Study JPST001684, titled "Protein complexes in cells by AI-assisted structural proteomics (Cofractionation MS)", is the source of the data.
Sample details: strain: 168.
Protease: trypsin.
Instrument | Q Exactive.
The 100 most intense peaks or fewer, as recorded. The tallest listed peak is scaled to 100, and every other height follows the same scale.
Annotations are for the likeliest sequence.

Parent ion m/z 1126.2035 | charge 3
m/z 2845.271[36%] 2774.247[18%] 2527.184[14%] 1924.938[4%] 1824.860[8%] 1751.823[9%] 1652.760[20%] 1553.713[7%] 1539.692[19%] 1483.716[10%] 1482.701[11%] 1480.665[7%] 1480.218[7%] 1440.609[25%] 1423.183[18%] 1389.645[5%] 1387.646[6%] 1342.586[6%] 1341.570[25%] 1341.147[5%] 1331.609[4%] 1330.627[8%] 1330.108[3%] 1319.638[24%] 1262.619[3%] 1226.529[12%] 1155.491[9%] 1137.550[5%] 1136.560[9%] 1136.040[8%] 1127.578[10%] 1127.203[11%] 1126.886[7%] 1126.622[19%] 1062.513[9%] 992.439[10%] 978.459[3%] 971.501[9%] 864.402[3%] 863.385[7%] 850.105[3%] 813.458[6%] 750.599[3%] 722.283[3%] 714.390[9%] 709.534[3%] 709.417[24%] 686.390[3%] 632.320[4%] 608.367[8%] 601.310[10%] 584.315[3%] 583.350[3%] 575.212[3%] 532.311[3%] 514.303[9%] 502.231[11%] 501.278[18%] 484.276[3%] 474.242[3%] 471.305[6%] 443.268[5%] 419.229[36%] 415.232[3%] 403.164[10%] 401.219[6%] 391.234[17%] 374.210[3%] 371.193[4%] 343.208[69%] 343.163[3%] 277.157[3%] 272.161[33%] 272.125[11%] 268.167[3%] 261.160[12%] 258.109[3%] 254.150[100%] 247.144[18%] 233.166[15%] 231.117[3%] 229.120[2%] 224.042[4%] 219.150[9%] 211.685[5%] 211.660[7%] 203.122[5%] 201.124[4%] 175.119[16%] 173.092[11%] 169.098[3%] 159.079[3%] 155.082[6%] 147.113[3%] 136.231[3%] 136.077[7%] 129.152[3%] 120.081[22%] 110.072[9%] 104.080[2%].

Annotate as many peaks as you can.
110.072 (immonium H) | 120.081 (immonium F) | 136.077 (immonium Y) | 155.082 (b2-H2O) | 169.098 (internal-PA) | 173.092 (b2) | 175.119 (y1) | 201.124 (internal-TV) | 219.150 (internal-VF-CO) | 229.120 (internal-EV) | 233.166 (internal-FI-CO) | 247.144 (internal-VF) | 254.150 (b3-H2O) | 258.109 (internal-EQ) | 261.160 (internal-FI) | 272.161 (b3) | 343.163 (internal-EVN) | 343.208 (y3) | 391.234 (a4) | 401.219 (b4-H2O) | 419.229 (b4) | 471.305 (y4) | 514.303 (b5-H2O) | 532.311 (b5) | 608.367 (y5) | 709.417 (y6) | 971.501 (y8) | 978.459 (b9) | 1062.513 (y18 2+) | 1136.040 (y19 2+) | 1262.619 (y10) | 1319.638 (y11) | 1330.108 (y22 2+) | 1387.646 (y23 2+) | 1482.701 (y12) | 1483.716 (y12 isotope) | 1824.860 (y15) | 2774.247 (y23) | 2845.271 (y24)

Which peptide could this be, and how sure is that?
ATVFIADMEQFAEVNEVYGQYFDTHKPAR
Chance of being right: 99%
Close rivals: none

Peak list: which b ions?
b2, b3, b4, b5 and b9.

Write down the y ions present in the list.
y1, y3, y4, y5, y6, y8, y10, y11, y12, y15, y18, y19, y22, y23 and y24.

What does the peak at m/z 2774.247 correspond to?
That peak, m/z 2774.247, is y23: the last 23 residues (DMEQFAEVNEVYGQYFDTHKPAR), charge 1+.

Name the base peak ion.
Peak at m/z 254.150, assigned b3-H2O: the first 3 residues (ATV), charge 1+ after loss of water.